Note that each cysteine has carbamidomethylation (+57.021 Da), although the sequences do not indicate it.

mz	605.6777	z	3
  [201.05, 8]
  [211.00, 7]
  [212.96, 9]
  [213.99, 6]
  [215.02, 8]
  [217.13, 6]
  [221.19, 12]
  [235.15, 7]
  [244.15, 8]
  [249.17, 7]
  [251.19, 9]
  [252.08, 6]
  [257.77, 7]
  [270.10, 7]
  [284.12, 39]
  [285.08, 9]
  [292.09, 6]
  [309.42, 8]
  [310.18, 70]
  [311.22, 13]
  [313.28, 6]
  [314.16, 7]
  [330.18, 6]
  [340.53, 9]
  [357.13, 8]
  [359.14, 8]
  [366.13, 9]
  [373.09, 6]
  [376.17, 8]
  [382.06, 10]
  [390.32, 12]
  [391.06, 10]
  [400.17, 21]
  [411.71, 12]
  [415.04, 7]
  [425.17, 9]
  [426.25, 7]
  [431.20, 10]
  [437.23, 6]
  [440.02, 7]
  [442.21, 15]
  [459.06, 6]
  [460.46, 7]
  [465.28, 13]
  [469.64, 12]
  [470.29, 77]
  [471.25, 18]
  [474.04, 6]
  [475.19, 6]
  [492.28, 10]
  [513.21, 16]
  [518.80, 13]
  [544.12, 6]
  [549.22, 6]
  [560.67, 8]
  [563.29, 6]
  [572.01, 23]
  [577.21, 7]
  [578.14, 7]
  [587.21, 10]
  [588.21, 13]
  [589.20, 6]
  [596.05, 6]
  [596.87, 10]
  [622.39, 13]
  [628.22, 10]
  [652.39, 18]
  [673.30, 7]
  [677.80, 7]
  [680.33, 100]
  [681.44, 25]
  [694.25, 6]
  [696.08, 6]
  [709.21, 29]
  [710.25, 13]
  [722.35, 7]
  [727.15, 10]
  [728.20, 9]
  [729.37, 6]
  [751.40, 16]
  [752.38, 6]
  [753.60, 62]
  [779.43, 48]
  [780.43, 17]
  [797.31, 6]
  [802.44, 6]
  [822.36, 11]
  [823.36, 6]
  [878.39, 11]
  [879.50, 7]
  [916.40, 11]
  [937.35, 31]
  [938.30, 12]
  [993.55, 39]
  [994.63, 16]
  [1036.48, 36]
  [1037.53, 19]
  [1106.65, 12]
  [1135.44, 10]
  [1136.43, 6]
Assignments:
mz,ion
310.18,y2 +YK
425.17,y3 +D
709.21,y5 +HF
822.36,y6 +I
411.71,y6(2+)
937.35,y7 +D
469.64,y7(2+)
1036.48,y8 +V
518.80,y8(2+)
1135.44,y9 +V
673.30,y11(2+) +PL
270.10,b2 +RI
357.13,b3 +S
470.29,b4 +I
284.12,b5(2+) +P
680.33,b6 +L
779.43,b7 +V
390.32,b7(2+)
993.55,b9 +VD
1106.65,b10 +I
622.39,b11(2+) +H
696.08,b12(2+) +F
753.60,b13(2+) +D
292.09,y2-H2O
442.21,a4
652.39,a6
471.25,b4 13C
681.44,b6 13C
710.25,y5 13C
780.43,b7 13C
823.36,y6 13C
938.30,y7 13C
994.63,b9 13C
1037.53,y8 13C
1136.43,y9 13C
Match: RISIPLVVDIHFDYK
How sure: secure, 99%
Modified residues: none; Theoretical neutral mass: 1814.0091 Da; Mass error: +1.2 ppm; Matched intensity: 60%; Bonds covered: 12 of 14; Protein: 4-hydroxy-3-methylbut-2-en-1-yl diphosphate synthase (flavodoxin) (ispG, P54482); Protein positions: 78-92; Measured neutral mass: 1814.011 Da

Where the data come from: Organism of origin: Bacillus subtilis subsp. subtilis NCIB 3610 = ATCC 6051 = DSM 10. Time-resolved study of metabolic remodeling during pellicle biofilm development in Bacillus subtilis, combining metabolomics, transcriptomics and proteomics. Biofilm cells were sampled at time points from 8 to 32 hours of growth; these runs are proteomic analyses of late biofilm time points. Sample conditions: strain: NCIB 3610; material: pellicle biofilm cells; time: 28 h. The sample was digested using trypsin. The experiment used HCD for fragmentation. Expect fragment mass errors of up to 0.5 m/z.